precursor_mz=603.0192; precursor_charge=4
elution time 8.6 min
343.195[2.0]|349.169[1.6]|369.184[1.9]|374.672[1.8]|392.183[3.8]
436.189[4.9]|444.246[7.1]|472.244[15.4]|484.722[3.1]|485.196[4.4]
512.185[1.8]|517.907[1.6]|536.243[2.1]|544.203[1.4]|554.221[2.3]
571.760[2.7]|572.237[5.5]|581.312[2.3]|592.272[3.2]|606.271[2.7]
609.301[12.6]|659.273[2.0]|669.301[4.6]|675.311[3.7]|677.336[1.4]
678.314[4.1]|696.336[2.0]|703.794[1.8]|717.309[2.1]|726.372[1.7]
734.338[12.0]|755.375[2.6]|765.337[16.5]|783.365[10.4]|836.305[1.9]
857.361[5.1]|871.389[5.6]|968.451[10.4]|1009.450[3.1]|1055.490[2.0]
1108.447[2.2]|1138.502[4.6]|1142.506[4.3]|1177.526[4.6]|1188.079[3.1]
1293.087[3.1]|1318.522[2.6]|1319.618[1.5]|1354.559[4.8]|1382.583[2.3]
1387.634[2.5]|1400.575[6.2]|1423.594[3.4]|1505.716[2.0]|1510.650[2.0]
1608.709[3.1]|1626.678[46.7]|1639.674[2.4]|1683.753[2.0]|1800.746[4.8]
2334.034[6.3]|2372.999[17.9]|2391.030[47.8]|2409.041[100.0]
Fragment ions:
y6	606.27
y7 +Q	734.34
y8 +H	871.39
y8^2	436.19
y9 +P	968.45
y9^2	484.72
y10 +S	1055.49
y11 +S	1142.51
y11^2	571.76
y13 +EE	1400.58
y14^2 +E	765.34
y15 +P	1626.68
y16^2 +S	857.36
y17 +S	1800.75
b3 +RVS	343.20
b4 +E	472.24
b5 +H	609.30
b6 +S	696.34
b7 +S	783.37
b7^2	392.18
b9 +PE	1009.45
b10 +E	1138.50
b12 +ES	1354.56
b21	2334.03
y7-NH3	717.31
y13-H2O	1382.58
y15-H2O	1608.71
b5-NH3	592.27
b6-H2O	678.31
b12-NH3^2	669.30
b13-H2O	1423.59
a4	444.25
a5	581.31
a7	755.38
parent	2409.04
Interpretation: RVSEHSSPEEESSPHQRTSGEG (0.99)
PTMs: none; Chemical formula: C95H149N33O41; Calculated monoisotopic mass: 2408.0589 Da; From protein: Protein phosphatase 1 regulatory subunit 1B (Ppp1r1b, Q6J4I0); Position in protein: 40-61; Taxon: Rattus norvegicus

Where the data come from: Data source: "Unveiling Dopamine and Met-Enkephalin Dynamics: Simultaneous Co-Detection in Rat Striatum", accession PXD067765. Source species: Rattus norvegicus. Sample details: material: striatal slice releasate; extract: C18 microbead capture. No protease step here; the peptides were measured undigested. Spectra were acquired on timsTOF Pro 2.